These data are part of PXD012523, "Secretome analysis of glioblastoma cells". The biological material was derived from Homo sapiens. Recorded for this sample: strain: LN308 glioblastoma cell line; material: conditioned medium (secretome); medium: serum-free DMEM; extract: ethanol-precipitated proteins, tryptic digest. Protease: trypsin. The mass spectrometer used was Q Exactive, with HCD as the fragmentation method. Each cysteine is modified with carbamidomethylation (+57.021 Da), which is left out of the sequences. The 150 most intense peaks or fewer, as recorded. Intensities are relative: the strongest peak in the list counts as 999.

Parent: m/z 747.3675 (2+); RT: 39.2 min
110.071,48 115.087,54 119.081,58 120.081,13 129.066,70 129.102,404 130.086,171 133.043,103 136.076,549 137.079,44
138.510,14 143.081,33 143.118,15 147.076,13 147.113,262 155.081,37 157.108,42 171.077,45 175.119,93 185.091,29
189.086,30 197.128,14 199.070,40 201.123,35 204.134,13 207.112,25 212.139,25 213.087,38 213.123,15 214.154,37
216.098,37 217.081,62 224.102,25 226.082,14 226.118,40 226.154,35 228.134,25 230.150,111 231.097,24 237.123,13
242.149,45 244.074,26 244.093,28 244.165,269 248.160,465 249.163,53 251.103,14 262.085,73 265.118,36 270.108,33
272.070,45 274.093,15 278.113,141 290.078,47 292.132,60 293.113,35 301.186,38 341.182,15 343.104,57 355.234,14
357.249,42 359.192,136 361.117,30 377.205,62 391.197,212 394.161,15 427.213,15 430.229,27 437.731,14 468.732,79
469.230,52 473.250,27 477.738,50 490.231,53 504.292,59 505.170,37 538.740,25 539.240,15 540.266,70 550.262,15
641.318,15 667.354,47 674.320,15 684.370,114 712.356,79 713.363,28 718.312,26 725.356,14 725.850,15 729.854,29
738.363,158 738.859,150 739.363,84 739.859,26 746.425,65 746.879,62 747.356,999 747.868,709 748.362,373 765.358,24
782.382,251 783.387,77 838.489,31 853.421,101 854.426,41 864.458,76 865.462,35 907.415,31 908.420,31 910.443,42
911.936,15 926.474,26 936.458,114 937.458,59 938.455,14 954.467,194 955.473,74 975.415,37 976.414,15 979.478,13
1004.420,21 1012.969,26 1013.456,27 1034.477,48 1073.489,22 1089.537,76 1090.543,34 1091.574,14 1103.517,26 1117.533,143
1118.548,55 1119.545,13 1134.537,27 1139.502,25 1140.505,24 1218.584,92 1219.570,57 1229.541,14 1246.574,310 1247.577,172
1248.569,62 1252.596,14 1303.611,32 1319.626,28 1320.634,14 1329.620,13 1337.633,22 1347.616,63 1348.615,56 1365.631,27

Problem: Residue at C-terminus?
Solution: It is lysine (K).

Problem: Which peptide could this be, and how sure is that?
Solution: RYALYDATYETK
Conf.: secure, 99%
Could also be: nothing close

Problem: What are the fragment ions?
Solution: {"129.102": "y1-H2O", "130.086": "y1-NH3", "136.076": "Y immonium", "137.079": "Y immonium isotope", "147.113": "y1", "213.087": "int. ET-H2O", "230.150": "y2-H2O", "231.097": "int. ET", "237.123": "int. TY-CO", "248.160": "y2", "249.163": "y2 isotope", "265.118": "int. TY", "293.113": "int. YE", "359.192": "y3-H2O", "377.205": "y3", "394.161": "int. TYE", "427.213": "b7++", "468.732": "b8-H2O++", "469.230": "b8-H2O++ isotope", "477.738": "b8++", "504.292": "b4", "540.266": "y4", "550.262": "b9-H2O++", "641.318": "y5", "667.354": "b5", "674.320": "b11++", "712.356": "y6", "713.363": "y6 isotope", "738.363": "p-H2O++", "738.859": "p-H2O++ isotope", "739.363": "p-H2O++ 2nd isotope", "739.859": "p-H2O++ 3rd isotope", "765.358": "b6-NH3", "782.382": "b6", "783.387": "b6 isotope", "853.421": "b7", "854.426": "b7 isotope", "926.474": "a8", "936.458": "b8-H2O", "937.458": "b8-H2O isotope", "938.455": "b8-H2O 2nd isotope", "954.467": "b8", "955.473": "b8 isotope", "1089.537": "a9", "1090.543": "a9 isotope", "1103.517": "y9", "1117.533": "b9", "1218.584": "a10", "1229.541": "b10-NH3", "1246.574": "b10", "1247.577": "b10 isotope", "1319.626": "y11-H2O", "1320.634": "y11-H2O isotope", "1329.620": "b11-H2O", "1337.633": "y11", "1347.616": "b11", "1348.615": "b11 isotope"}